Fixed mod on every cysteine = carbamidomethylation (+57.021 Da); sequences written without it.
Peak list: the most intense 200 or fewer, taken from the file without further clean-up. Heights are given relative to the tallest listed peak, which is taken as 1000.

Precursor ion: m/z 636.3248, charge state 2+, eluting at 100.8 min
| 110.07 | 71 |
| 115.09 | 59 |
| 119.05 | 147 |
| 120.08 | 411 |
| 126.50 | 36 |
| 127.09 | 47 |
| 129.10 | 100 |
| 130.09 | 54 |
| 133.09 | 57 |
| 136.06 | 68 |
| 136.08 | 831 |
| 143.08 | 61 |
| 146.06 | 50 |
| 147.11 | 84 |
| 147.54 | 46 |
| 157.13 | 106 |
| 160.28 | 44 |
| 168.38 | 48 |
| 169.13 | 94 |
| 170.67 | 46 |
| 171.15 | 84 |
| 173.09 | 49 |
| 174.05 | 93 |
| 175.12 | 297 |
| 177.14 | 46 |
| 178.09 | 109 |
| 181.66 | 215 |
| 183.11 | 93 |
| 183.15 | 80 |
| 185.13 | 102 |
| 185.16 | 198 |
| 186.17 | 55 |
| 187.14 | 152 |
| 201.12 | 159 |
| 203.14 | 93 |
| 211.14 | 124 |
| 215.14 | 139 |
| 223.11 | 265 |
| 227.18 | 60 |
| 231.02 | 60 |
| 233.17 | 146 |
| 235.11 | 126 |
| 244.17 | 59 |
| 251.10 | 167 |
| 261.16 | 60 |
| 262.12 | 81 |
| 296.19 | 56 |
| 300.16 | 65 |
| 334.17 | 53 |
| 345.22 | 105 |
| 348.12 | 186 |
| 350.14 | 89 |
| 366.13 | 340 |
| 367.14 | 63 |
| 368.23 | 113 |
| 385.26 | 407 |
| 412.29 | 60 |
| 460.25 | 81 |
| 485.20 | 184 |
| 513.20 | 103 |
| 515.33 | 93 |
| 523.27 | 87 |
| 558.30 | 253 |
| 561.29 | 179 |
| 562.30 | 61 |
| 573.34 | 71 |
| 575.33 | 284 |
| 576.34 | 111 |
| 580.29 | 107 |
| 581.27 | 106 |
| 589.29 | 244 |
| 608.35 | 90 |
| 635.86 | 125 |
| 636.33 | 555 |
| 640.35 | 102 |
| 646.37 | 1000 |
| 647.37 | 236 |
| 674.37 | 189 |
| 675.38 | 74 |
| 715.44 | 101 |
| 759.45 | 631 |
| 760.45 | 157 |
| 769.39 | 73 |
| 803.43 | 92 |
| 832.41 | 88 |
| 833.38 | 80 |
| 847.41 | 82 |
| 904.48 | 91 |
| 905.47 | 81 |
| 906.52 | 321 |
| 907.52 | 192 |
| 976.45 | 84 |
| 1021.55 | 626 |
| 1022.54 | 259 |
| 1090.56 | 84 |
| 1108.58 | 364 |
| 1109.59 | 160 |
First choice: YSDFIAW[Trp->Kynurenin]PIR, 90%
Elemental formula: C61H86N14O16 | Mass error: +0.3 ppm | Intensity explained: 61% | Protein match: Chaperone protein HtpG (htpG, P9WMJ7) | Location: 206-215 | Species: Mycobacterium tuberculosis | Measured neutral mass: 1270.635 Da | Stretches of unproven order: P8-I9
Fragment matches: 120.08 = immonium F, 136.08 = immonium Y, 157.13 = internal IA-CO, 175.12 = y1, 183.15 = internal PI-CO, 185.13 = internal IA, 211.14 = internal PI, 223.11 = a2, 233.17 = internal FI-CO, 251.10 = b2, 261.16 = internal FI, 262.12 = internal AW[Trp->Kynurenin], 348.12 = b3-H2O, 350.14 = internal SDF, 366.13 = b3, 367.14 = b3 iso1, 368.23 = y3-NH3, 385.26 = y3, 485.20 = a4, 513.20 = b4, 558.30 = y4-NH3, 575.33 = y4, 576.34 = y4 iso1, 636.33 = precursor 2+, 646.37 = y5, 647.37 = y5 iso1, 759.45 = y6, 906.52 = y7, 907.52 = y7 iso1, 1021.55 = y8, 1022.54 = y8 iso1, 1108.58 = y9, 1109.59 = y9 iso1

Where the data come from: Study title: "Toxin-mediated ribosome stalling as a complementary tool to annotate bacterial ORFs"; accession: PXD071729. Taxonomy: Mycobacterium tuberculosis H37Rv. Proteolysis: trypsin. The measurements were made on Orbitrap Eclipse.